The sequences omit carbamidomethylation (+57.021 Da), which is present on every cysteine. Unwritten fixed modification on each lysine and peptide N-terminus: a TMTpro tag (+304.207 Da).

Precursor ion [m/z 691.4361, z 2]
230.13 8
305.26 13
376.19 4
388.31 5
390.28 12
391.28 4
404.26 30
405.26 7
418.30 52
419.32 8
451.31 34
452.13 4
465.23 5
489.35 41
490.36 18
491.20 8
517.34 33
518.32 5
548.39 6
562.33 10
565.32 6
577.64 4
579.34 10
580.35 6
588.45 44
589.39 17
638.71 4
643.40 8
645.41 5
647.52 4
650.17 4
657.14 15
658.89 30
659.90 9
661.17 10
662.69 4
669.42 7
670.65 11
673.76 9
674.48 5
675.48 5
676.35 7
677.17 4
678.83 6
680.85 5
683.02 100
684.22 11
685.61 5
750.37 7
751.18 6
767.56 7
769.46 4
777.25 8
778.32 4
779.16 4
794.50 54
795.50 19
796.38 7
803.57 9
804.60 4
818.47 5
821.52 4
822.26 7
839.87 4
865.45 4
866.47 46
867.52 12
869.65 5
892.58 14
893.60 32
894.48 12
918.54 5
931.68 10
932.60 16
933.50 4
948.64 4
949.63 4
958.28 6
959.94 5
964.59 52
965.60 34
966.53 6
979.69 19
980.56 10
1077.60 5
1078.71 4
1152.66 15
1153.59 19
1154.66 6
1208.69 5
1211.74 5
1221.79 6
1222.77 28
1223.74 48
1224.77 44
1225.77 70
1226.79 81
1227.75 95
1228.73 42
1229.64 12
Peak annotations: 451.31: y1+, 579.34: y2+, 794.50: y4+, 893.60: y5+, 964.59: y6+, 418.30: b1+, 489.35: b2+, 588.45: b3+, 803.57: b5+, 931.68: b6+, 562.33: y2-NH3+, 675.48: y3-H2O+, 390.28: a1+, 419.32: b1+ iso1, 452.13: y1+ iso1, 490.36: b2+ iso1, 589.39: b3+ iso1, 795.50: y4+ iso1, 804.60: b5+ iso1, 894.48: y5+ iso1, 965.60: y6+ iso1
Likeliest peptide: LAVTNQK (85%)
Mass error: -0.7 ppm
Explained intensity: 30%
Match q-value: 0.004
Residues whose order the peaks leave open: T4-N5

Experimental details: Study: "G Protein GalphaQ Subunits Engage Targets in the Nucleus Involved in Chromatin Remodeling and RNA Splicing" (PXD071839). Organism(s): Homo sapiens. Biotin labeling (500 µM, 1 h), streptavidin pulldown, on-bead trypsin digestion, TMT10plex labeling, high-pH reversed-phase fractionation into 8 fractions; nano-LC C18 on Orbitrap Fusion with multinotch SPS-MS3; Proteome Discoverer 2.4. The sample: strain: HEK293A; material: cells; extract: streptavidin pulldown of biotinylated proteins; multiplexed conditions: Galphaq(Q209L)-TurboID, Galphaq(wild type)-TurboID, TurboID-CaaX control. Proteolysis: trypsin. MS instrument: Orbitrap Fusion | fragmentation: CID. Expect fragment mass errors of up to 0.5 m/z.